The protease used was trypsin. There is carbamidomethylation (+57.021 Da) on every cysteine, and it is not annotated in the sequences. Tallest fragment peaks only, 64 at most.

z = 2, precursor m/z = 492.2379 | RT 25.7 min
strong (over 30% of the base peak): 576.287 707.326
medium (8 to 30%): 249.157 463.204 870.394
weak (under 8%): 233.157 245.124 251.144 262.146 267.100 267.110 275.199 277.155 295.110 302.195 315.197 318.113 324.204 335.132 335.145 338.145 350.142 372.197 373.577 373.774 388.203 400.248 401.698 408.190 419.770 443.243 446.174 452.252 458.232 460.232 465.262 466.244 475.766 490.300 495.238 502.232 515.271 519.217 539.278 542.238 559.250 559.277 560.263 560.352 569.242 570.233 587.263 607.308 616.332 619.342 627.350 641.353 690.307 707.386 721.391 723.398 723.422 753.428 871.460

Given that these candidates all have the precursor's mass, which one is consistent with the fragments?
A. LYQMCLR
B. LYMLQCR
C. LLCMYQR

LYMLQCR (B).

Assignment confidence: confident
Annotation: 249.157 is a2, 277.155 is b2, 295.110 is int YM, 335.145 is y2, 408.190 is b3, 446.174 is y3-NH3, 463.204 is y3, 559.250 is y4-NH3, 576.287 is y4, 690.307 is y5-NH3, 707.326 is y5, 870.394 is y6